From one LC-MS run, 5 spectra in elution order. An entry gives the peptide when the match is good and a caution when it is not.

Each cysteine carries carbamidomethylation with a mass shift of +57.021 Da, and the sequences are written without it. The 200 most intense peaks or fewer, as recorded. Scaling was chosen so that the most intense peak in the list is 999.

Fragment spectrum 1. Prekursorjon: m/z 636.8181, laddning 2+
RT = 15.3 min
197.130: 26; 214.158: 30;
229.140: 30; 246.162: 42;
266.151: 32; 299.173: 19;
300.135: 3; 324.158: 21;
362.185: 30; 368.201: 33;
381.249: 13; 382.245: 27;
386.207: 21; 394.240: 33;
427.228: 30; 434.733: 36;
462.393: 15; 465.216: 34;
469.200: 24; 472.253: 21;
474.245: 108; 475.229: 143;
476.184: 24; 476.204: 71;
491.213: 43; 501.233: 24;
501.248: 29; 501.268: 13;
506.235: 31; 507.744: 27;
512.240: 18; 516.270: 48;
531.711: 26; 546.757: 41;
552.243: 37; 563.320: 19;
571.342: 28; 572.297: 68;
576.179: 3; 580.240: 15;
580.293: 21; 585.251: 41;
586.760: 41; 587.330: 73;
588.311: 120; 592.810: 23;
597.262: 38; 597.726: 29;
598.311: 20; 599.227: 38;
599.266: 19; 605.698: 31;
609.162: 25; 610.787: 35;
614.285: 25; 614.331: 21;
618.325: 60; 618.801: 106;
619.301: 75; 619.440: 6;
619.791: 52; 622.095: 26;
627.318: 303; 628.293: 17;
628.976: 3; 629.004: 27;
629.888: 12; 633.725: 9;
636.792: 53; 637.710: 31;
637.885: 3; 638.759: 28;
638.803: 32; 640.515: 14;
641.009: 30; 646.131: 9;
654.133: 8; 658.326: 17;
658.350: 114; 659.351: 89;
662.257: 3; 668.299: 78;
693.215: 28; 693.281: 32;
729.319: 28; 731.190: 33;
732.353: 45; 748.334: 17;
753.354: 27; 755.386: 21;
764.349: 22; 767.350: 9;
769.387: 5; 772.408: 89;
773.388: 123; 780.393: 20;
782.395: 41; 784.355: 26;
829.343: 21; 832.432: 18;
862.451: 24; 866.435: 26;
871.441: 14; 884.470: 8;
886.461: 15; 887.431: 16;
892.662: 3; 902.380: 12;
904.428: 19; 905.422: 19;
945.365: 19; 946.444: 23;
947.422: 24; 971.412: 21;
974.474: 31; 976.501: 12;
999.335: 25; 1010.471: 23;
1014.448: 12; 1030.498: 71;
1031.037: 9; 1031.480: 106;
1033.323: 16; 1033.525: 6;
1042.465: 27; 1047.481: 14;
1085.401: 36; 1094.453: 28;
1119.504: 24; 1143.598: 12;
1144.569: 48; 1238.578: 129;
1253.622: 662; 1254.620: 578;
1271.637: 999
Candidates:
  QLGSNNALNN(+0.98)AR (confidence 60%)
  QLGSNNALN(+0.98)NAR (confidence 20%)
  QLGSN(+0.98)NALNNAR (confidence 5%)
Localization is not certain.
Assignments (best match):
475.23,y4
588.31,y5
773.39,y7
887.43,y8
974.47,y9
1031.48,y10
1144.57,y11
299.17,b3
386.21,b4
614.29,b6
1014.45,y10-NH3
597.26,b6-NH3
668.30,b7-NH3
780.39,b8-H2O
1010.47,b10-NH3
214.16,a2
628.29,precursor-NH3++

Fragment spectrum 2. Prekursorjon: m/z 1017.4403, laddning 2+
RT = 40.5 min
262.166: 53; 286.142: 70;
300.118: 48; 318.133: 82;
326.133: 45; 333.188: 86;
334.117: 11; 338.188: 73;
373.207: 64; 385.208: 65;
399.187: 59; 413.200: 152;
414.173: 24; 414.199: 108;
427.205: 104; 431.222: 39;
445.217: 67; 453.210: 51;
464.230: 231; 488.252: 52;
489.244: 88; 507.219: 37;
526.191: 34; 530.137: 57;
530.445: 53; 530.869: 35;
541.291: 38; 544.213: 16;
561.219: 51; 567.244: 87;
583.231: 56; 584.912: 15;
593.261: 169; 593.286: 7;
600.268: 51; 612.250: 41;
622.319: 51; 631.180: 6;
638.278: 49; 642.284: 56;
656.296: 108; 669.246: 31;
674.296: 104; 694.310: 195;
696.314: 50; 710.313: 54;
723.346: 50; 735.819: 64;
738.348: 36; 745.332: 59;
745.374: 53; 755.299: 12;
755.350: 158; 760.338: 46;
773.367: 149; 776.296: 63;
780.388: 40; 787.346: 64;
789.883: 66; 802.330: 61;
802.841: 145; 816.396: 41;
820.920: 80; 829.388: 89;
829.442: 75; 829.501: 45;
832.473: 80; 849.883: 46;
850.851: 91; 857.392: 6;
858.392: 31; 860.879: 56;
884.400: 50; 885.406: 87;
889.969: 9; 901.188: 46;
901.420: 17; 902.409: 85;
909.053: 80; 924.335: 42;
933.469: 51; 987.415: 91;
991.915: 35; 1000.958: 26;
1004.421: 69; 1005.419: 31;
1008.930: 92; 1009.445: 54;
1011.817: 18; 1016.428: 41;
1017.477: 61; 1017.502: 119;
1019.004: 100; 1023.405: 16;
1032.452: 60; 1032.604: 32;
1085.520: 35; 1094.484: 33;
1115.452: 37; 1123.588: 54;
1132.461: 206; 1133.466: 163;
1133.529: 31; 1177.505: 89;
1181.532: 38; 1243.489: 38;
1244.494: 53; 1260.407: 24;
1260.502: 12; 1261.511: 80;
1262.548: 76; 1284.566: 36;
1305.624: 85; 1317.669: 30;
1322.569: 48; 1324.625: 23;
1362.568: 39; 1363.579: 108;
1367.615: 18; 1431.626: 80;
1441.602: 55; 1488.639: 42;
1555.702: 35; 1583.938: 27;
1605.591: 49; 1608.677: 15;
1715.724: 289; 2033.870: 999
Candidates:
  DTTLN(+0.98)GAVEQM(+15.99)YTEMASR (confidence 99%)
Modified residues: deamidation on N5 and oxidation on M11; Calculated monoisotopic mass: 2032.8718 Da; Share of listed intensity explained: 45%; Bond coverage: 13 of 17; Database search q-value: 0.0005; Order taken from the database: D1-T3, A16-R18
Assignments:
333.19,y3
464.23,y4
593.26,y5
694.31,y6
857.39,y7
1004.42,y8
1132.46,y9
1261.51,y10
1431.63,y12
1488.64,y13
802.33,y14++
318.13,b3
431.22,b4
674.30,b7
773.37,b8
902.41,b9
1177.51,b11
1441.60,b13
1115.45,y9-NH3
1243.49,y10-H2O
1244.49,y10-NH3
735.82,y13-H2O++
849.88,y15-H2O++
300.12,b3-H2O
413.20,b4-H2O
656.30,b7-H2O
755.35,b8-H2O
884.40,b9-H2O
1322.57,b12-H2O
745.37,a8
1008.93,precursor-NH3++
2033.87,precursor
286.14,internal LN(+0.98)G
1005.42,y8 iso1
1133.47,y9 iso1

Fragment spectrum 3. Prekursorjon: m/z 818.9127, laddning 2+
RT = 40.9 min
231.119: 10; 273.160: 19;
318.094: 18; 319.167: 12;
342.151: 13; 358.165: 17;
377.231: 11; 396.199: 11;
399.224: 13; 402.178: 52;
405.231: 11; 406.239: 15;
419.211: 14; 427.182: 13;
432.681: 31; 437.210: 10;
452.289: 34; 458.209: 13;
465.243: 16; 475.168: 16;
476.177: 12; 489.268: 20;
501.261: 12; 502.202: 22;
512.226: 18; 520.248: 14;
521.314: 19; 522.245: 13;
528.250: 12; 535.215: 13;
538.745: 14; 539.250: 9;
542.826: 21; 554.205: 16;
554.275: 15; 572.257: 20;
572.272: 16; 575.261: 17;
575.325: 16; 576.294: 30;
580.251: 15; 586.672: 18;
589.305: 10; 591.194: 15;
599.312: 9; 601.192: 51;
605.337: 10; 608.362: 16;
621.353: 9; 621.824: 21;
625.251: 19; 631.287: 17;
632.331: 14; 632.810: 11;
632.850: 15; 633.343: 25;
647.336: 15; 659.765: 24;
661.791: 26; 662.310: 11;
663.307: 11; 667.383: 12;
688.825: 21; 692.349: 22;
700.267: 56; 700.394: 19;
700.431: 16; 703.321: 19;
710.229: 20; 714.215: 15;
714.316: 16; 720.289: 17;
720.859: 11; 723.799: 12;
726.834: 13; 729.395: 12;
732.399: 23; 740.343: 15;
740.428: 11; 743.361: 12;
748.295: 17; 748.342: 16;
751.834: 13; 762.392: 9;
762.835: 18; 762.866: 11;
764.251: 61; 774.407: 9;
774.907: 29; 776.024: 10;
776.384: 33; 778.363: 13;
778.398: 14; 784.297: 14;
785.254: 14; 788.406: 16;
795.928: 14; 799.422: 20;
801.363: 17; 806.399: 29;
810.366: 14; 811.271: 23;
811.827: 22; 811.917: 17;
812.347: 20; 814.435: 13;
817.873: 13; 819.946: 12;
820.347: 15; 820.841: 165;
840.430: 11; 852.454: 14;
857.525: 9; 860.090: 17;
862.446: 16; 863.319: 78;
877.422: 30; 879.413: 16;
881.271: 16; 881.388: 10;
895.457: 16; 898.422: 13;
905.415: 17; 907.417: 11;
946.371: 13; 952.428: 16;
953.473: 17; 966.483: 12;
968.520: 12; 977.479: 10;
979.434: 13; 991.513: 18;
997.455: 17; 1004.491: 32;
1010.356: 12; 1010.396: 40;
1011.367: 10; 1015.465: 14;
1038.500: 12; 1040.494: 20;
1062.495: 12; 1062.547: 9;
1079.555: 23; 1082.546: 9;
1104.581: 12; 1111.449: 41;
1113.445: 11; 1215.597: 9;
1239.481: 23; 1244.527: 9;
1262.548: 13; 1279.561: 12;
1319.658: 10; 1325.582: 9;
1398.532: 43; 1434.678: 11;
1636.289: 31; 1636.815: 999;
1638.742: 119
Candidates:
  (+26.02)-LGHADLVEEASLGDGK (confidence 35%)
Assignments:
319.17,y3
489.27,y5
576.29,y6
647.34,y7
776.38,y8
905.42,y9
1004.49,y10
720.86,y14++
405.23,b4
520.25,b5
633.34,b6
732.40,b7
358.17,y4-H2O
1215.60,y12-NH3
740.34,y15-H2O++
377.23,a4
605.34,a6
1636.82,precursor

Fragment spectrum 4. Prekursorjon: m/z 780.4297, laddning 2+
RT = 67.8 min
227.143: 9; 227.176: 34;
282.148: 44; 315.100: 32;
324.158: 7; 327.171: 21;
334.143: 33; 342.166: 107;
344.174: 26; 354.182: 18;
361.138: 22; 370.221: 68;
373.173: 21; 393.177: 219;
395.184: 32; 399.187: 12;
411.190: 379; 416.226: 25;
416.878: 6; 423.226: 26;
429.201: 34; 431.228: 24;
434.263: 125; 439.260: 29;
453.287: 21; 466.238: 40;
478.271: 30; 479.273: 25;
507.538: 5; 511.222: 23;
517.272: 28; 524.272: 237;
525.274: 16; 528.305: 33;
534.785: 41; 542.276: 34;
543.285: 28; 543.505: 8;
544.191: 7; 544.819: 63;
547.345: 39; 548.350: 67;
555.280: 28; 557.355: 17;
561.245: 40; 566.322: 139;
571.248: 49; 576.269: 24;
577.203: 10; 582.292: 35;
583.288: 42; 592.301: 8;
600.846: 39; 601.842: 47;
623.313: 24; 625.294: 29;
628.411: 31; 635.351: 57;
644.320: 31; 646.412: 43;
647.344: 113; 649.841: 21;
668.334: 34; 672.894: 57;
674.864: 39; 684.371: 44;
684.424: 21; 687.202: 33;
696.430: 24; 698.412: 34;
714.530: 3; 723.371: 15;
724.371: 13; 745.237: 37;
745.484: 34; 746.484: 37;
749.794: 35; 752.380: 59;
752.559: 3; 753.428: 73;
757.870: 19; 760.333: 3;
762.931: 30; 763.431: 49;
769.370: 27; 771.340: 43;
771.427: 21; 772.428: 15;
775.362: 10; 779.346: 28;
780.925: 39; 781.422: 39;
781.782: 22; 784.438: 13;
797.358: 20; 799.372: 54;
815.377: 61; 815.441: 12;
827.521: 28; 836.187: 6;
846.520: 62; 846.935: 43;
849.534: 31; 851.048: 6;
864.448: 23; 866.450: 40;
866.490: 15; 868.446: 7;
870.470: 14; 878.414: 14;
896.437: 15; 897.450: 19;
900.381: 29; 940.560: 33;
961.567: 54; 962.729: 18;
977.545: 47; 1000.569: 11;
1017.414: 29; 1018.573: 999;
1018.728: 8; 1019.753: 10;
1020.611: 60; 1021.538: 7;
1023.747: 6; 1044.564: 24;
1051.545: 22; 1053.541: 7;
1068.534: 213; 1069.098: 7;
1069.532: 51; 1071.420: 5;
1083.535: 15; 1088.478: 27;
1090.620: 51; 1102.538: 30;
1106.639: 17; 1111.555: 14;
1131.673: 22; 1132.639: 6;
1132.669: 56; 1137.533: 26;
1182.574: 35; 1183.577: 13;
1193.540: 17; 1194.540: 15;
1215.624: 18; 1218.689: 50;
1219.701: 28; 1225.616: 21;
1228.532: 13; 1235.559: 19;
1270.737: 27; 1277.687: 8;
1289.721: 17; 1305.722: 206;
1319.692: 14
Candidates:
  (+26.02)-DLSSIGDTVVISVTK (confidence 90%)
Modified residues: an acetaldehyde adduct on the N-terminus; Calculated monoisotopic mass: 1558.8454 Da; Share of listed intensity explained: 40%; Bond coverage: 10 of 14; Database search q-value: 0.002; Order taken from the database: D1-L2, S12-K15
Assignments:
434.26,y4
547.35,y5
646.41,y6
745.48,y7
846.52,y8
961.57,y9
1018.57,y10
1131.67,y11
1218.69,y12
1305.72,y13
342.17,b3
429.20,b4
542.28,b5
815.38,b8
628.41,y6-H2O
1000.57,y10-H2O
600.85,y12-H2O++
324.16,b3-H2O
411.19,b4-H2O
524.27,b5-H2O
797.36,b8-H2O
896.44,b9-H2O
227.14,a2
771.43,precursor-H2O++
373.17,internal SIGD
525.27,b5-H2O iso1
1219.70,y12 iso1

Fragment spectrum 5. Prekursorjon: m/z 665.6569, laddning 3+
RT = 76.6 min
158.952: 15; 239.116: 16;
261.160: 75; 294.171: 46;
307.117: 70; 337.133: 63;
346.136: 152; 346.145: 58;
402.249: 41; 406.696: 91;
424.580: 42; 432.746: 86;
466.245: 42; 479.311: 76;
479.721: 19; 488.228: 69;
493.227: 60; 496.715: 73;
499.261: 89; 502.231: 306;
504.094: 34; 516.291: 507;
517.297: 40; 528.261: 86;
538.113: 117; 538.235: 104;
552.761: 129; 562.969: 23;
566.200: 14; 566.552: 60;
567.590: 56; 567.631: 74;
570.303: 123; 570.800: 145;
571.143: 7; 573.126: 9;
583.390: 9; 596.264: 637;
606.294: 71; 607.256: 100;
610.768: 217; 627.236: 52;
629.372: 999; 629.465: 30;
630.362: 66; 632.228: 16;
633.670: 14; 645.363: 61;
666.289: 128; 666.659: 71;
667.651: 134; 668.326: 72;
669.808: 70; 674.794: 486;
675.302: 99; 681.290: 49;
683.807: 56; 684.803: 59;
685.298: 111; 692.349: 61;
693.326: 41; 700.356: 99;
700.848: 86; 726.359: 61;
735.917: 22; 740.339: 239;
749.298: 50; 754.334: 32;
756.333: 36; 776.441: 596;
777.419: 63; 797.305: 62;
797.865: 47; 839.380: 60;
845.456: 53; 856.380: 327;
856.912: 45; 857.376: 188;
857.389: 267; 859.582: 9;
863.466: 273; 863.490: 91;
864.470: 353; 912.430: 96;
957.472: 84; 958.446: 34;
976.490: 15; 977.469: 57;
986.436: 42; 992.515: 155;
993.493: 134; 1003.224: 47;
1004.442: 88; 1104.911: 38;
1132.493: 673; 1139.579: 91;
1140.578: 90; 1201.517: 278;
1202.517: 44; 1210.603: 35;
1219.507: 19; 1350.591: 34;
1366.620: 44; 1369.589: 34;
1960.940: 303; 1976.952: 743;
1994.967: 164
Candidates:
  THN(+0.98)LEPYFESFINNLR (confidence 85%)
Modified residues: deamidation on N3; Calculated monoisotopic mass: 1993.9534 Da; Share of listed intensity explained: 56%; Bond coverage: 10 of 15; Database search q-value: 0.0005; Order taken from the database: T1-H2, N3-E5, N14-R16
Assignments:
402.25,y3
516.29,y4
629.37,y5
776.44,y6
863.47,y7
992.52,y8
1139.58,y9
570.30,y9++
700.36,y11++
239.12,b2
596.26,b5
693.33,b6
856.38,b7
502.23,b8++
1132.49,b9
1219.51,b10
1366.62,b11
683.81,b11++
740.34,b12++
499.26,y4-NH3
845.46,y7-H2O
986.44,b8-NH3
493.23,b8-H2O++
1201.52,b10-H2O
674.79,b11-H2O++
1994.97,precursor
261.16,internal FI
517.30,y4 iso1
570.80,y9++ iso1
675.30,b11-H2O++ iso1
857.38,b7 iso1
857.39,b7 iso1
1140.58,y9 iso1
1202.52,b10-H2O iso1

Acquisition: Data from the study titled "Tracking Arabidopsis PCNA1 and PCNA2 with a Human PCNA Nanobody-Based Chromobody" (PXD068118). Material from Arabidopsis thaliana was analysed. Sample conditions: material: flower buds; genotype: pPCNA1-PCNA1-TagRFP expressing; treatment: pull-down with RFP-Trap; extract: formaldehyde cross-linked RFP-Trap immunoprecipitate. For digestion, trypsin was used. What were the spectra measured on? timsTOF Pro 2.